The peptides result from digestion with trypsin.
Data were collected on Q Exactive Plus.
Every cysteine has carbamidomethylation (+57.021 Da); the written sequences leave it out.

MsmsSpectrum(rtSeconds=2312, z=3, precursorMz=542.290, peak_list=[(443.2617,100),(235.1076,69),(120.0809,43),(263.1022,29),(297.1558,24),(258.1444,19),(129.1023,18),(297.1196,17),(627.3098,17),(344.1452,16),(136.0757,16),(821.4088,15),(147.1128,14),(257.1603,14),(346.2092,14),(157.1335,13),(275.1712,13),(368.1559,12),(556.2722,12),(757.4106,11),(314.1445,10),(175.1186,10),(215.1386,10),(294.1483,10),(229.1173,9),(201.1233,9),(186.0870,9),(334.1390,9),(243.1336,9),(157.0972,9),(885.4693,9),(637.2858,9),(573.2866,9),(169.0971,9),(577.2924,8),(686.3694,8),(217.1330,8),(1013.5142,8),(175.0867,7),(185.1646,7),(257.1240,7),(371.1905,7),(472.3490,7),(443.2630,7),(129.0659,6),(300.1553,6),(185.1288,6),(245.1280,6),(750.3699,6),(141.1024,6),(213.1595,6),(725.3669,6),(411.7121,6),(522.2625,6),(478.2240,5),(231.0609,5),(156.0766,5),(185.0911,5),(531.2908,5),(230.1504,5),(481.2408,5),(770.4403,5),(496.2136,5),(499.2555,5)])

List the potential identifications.
LEQGQAIDDLVPAQK - very strong

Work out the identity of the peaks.
y1-18 at 129.1023, y1 at 147.1128, a2 at 215.1386, b2 at 243.1336, internal GQA at 257.1240, y2-18 at 257.1603, y2-17 at 258.1444, y2 at 275.1712, internal PAQ at 297.1558, internal AID at 300.1553, internal QGQ at 314.1445, internal IDD at 344.1452, y3 at 346.2092, b3 at 371.1905, y4 at 443.2617, b5 at 556.2722, b6 at 627.3098, y7 at 770.4403, y8 at 885.4693